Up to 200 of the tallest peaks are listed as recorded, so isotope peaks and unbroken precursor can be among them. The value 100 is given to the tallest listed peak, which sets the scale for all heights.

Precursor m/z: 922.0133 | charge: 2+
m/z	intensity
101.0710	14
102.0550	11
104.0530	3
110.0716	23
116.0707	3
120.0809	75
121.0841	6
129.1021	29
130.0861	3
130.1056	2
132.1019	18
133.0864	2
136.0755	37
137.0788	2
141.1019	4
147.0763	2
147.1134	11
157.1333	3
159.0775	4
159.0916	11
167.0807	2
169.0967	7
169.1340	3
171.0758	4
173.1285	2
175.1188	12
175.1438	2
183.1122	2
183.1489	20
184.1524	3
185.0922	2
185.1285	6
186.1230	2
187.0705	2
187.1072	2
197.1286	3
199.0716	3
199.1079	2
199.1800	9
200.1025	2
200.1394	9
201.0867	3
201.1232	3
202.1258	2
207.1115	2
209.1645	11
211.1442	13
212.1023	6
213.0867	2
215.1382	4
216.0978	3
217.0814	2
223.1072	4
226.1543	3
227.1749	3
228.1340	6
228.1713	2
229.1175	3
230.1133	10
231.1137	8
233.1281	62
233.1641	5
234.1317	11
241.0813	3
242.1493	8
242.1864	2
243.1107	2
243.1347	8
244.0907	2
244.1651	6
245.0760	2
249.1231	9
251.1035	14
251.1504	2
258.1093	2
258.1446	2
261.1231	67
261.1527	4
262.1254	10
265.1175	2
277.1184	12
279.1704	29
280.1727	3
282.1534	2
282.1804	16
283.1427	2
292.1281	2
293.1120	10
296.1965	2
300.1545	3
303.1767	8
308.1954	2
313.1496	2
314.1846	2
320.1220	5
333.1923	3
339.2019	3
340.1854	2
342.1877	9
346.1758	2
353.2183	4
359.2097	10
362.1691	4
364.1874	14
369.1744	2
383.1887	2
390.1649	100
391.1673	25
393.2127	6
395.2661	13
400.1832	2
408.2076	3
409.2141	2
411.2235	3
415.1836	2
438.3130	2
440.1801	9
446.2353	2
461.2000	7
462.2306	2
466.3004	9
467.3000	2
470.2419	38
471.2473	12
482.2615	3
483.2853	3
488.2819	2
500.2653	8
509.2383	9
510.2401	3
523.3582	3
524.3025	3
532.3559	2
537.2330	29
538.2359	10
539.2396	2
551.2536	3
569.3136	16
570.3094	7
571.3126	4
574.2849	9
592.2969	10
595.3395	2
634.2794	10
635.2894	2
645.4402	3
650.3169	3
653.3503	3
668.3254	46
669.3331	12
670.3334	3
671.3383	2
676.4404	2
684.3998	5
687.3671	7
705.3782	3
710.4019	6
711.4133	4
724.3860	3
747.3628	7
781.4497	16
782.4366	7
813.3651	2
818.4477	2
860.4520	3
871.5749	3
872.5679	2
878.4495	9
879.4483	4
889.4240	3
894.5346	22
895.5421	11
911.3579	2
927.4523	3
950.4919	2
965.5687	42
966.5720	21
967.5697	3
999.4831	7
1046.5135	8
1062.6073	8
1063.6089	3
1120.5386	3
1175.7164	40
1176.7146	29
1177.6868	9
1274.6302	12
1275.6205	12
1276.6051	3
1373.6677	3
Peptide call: KLEEPIALAPIPYEFI
Certainty: 0.99
Other possibilities: none in contention
Mods: none | Calculated mass: 1842.0179 Da | Mass error: -3.2 ppm | Explained intensity: 44% | Backbone bonds with an ion: 11 of 15 | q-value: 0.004 | From protein: Large ribosomal subunit protein eL21 (RpL21, Q9V9M7) | Location: 143-158 | Protein's organism: Drosophila melanogaster | Measured neutral mass: 1842.012 Da | Specificity: one end was not made by the enzyme
Matched peaks: 102.0550 Imm-E, 120.0809 Imm-F, 121.0841 Imm-F isotope, 132.1019 y1, 136.0755 Imm-Y, 137.0788 Imm-Y isotope, 242.1864 b2, 279.1704 y2, 280.1727 y2 isotope, 282.1804 int. PIA, 308.1954 int. PIP, 340.1854 int. EPI, 353.2183 b3-18, 390.1649 int. PYE, 391.1673 int. PYE isotope, 395.2661 int. PIAL, 408.2076 y3, 411.2235 int. EPIA, 440.1801 int. YEF, 466.3004 int. PIALA, 467.3000 int. PIALA isotope, 482.2615 b4-18, 483.2853 b9^2+, 500.2653 b4, 537.2330 int. PYEF, 538.2359 int. PYEF isotope, 539.2396 int. PYEF 2nd isotope, 650.3169 y5-18, 668.3254 y5, 669.3331 y5 isotope, 670.3334 y5 2nd isotope, 671.3383 y5 3rd isotope, 710.4019 b6, 781.4497 b7, 860.4520 y7-18, 878.4495 y7, 879.4483 y7 isotope, 894.5346 b8, 895.5421 b8 isotope, 965.5687 b9, 966.5720 b9 isotope, 967.5697 b9 2nd isotope, 1062.6073 b10, 1063.6089 b10 isotope, 1175.7164 b11, 1176.7146 b11 isotope

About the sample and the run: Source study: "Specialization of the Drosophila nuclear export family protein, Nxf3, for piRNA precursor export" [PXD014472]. The sample was obtained from Drosophila melanogaster. Sample details: strain: w1118; material: ovary; genotype: wild type (control); time: 3-5 days old; treatment: Nxf3 immunoprecipitation; extract: anti-Nxf3 immunoprecipitate, on-bead trypsin digest. The protease here was trypsin. Acquisition: HCD on Q Exactive HF.